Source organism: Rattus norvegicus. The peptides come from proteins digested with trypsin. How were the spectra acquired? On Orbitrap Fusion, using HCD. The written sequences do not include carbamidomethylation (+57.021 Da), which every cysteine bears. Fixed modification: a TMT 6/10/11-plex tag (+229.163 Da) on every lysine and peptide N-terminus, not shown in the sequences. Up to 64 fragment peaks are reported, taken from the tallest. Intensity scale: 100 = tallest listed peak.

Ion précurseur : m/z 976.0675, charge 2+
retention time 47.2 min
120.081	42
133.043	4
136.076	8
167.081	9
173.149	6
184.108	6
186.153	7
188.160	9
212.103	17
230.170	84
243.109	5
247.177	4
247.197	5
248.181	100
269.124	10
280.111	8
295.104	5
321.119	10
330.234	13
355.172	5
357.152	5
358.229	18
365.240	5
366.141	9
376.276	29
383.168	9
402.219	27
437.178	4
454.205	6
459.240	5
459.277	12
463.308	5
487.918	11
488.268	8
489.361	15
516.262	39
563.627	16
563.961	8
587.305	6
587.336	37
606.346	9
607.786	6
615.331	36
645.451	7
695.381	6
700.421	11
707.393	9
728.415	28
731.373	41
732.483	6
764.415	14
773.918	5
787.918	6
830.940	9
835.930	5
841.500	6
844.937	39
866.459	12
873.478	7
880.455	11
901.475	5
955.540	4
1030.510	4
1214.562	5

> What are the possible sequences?
GDNVLINTYSGVLK
Chance of being right: 99%

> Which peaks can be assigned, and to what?
  376.28 y1
  489.36 y2
  645.45 y4
  732.48 y5
  402.22 b2
  516.26 b3
  615.33 b4
  728.42 b5
  841.50 b6
  955.54 b7
  488.27 a3
  587.34 a4
  700.42 a5
  136.08 immonium Y
  230.17 whole tag

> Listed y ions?
y1, y2, y4 and y5.

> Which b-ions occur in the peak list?
b2, b3, b4, b5, b6 and b7.